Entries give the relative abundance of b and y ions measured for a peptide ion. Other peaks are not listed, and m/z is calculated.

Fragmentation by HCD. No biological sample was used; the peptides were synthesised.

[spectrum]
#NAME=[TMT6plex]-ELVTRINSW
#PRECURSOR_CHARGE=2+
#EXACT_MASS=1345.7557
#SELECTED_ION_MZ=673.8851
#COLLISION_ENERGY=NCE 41
mass | Rel. Int. (%) | annotation
205.097 | 35 | y1
292.129 | 30 | y2
359.213 | 96 | b1
406.172 | 2 | y3
414.761 | 29 | b5++
471.303 | 9 | b6++
472.297 | 100 | b2
519.256 | 1 | y4
528.324 | 9 | b7++
571.365 | 95 | b3
571.840 | 7 | b8++
672.413 | 28 | b4
675.357 | 6 | y5
776.405 | 7 | y6
828.514 | 2 | b5
875.473 | 9 | y7
988.557 | 25 | y8

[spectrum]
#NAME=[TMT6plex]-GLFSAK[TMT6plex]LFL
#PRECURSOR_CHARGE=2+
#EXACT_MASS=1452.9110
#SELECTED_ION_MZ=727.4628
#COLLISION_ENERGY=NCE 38
mass | Rel. Int. (%) | annotation
287.192 | 35 | b1
400.276 | 42 | b2
531.839 | 100 | b6++
547.344 | 30 | b3
588.381 | 87 | b7++
634.376 | 26 | b4
661.915 | 74 | b8++
705.413 | 25 | b5
749.512 | 17 | y4
820.549 | 12 | y5
907.581 | 41 | y6
1054.650 | 27 | y7
1167.734 | 17 | y8

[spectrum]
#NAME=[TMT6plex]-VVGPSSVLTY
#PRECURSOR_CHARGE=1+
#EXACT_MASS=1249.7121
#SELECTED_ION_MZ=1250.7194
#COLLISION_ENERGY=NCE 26
mass | Rel. Int. (%) | annotation
329.239 | 19 | b1
428.307 | 38 | b2
485.328 | 20 | b3
582.381 | 2 | b4
669.413 | 14 | b5
756.445 | 31 | b6
766.398 | 10 | y7
823.420 | 19 | y8
855.514 | 91 | b7
922.488 | 23 | y9
968.598 | 100 | b8
1069.646 | 80 | b9

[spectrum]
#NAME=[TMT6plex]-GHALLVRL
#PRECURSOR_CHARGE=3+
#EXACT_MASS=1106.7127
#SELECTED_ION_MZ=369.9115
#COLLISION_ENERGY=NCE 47
mass | Rel. Int. (%) | annotation
212.629 | 27 | b2++
248.147 | 2 | b3++
287.192 | 100 | b1
288.203 | 13 | y2
387.271 | 48 | y3
424.251 | 64 | b2
495.288 | 8 | b3
500.355 | 21 | y4
613.440 | 2 | y5

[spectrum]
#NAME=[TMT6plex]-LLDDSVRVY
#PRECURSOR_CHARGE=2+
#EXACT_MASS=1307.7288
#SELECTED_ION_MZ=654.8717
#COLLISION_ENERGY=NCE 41
mass | Rel. Int. (%) | annotation
182.081 | 20 | y1
281.150 | 8 | y2
343.254 | 43 | b1
437.251 | 7 | y3
456.338 | 20 | b2
514.801 | 14 | b7++
571.365 | 51 | b3
623.351 | 93 | y5
686.392 | 100 | b4
738.378 | 68 | y6
773.424 | 78 | b5
853.405 | 17 | y7
872.493 | 21 | b6
966.489 | 26 | y8

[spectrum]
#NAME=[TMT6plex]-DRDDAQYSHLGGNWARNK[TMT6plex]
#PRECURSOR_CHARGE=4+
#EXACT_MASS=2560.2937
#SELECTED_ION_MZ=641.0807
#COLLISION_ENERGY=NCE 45
mass | Rel. Int. (%) | annotation
251.153 | 20 | b2++
308.666 | 29 | b3++
345.197 | 44 | b1
366.180 | 100 | b4++
376.276 | 52 | y1
401.698 | 7 | b5++
439.872 | 3 | b9+++
465.728 | 40 | b6++
490.319 | 25 | y2
501.298 | 5 | b2
515.581 | 3 | b12+++
547.259 | 15 | b7++
566.315 | 29 | y8++
590.775 | 21 | b8++
616.325 | 6 | b3
622.857 | 25 | y9++
659.305 | 7 | b9++
691.386 | 9 | y10++
731.352 | 24 | b4
734.902 | 3 | y11++
802.389 | 10 | b5
930.448 | 9 | b6
958.448 | 4 | b15++
1093.511 | 5 | b7
1131.622 | 8 | y8
1244.706 | 4 | y9

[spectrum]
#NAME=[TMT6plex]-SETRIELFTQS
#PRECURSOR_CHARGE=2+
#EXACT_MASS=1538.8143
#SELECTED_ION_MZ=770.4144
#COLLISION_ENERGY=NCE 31
mass | Rel. Int. (%) | annotation
234.108 | 10 | y2
335.156 | 10 | y3
408.742 | 4 | b5++
446.245 | 21 | b2
473.264 | 32 | b6++
529.806 | 11 | b7++
603.340 | 16 | b8++
653.864 | 37 | b9++
703.394 | 8 | b4
717.893 | 100 | b10++
1058.604 | 5 | b7
1094.584 | 18 | y9
1205.673 | 11 | b8
1306.720 | 6 | b9

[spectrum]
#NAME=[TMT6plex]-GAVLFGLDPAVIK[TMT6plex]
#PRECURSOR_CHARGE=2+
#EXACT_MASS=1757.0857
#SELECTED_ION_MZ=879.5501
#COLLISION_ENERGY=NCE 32
mass | Rel. Int. (%) | annotation
287.192 | 5 | b1
358.229 | 18 | b2
376.276 | 37 | y1
457.297 | 38 | b3
489.360 | 26 | y2
570.381 | 40 | b4
588.428 | 9 | y3
659.465 | 2 | y4
717.450 | 24 | b5
756.518 | 100 | y5
774.471 | 11 | b6
871.545 | 10 | y6
887.555 | 10 | b7
984.629 | 3 | y7
1002.582 | 55 | b8
1041.651 | 12 | y8
1170.672 | 3 | b10
1188.719 | 9 | y9
1269.740 | 5 | b11
1301.803 | 6 | y10
1382.824 | 4 | b12
1400.871 | 2 | y11

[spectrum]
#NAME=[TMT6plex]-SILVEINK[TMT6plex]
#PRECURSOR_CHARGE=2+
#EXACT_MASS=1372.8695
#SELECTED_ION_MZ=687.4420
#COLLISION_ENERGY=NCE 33
mass | Rel. Int. (%) | annotation
317.202 | 66 | b1
376.276 | 92 | y1
430.286 | 76 | b2
490.319 | 58 | y2
543.370 | 100 | b3
603.403 | 65 | y3
642.439 | 67 | b4
732.445 | 90 | y4
771.481 | 70 | b5
831.514 | 68 | y5
884.565 | 37 | b6
944.598 | 59 | y6
998.608 | 24 | b7
1057.682 | 22 | y7